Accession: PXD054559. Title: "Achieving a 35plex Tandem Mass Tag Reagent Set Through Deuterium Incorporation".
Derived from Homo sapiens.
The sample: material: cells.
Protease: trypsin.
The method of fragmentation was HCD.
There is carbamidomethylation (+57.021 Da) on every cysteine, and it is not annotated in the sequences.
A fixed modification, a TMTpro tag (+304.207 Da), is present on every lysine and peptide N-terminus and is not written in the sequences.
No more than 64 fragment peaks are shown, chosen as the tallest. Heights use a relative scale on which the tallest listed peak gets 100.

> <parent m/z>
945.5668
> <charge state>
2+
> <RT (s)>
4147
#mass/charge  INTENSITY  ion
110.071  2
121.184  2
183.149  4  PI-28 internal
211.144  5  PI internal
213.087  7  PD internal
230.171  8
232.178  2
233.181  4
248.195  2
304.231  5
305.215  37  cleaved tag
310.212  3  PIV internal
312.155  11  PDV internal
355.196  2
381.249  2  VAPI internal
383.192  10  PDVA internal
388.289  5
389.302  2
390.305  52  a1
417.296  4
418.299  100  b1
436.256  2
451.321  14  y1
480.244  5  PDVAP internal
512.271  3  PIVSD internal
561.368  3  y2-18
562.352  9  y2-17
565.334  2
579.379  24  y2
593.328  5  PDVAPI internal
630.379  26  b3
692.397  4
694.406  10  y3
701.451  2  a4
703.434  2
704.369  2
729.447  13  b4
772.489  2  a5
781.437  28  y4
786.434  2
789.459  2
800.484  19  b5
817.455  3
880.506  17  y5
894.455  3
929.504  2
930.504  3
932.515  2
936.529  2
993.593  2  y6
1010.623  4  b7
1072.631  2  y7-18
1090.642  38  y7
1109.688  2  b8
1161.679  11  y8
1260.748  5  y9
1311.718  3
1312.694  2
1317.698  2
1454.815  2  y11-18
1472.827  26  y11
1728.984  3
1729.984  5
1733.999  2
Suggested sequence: IPDVAPIVSDQK 99%
Molecular formula: C73[13C]14H146N16[15N]4O25
Precursor mass error: +3.8 ppm
Protein: NK-tumor recognition protein (NKTR, P30414)
Residues: 312-323
Order not fixed by the main ion series: P2-D3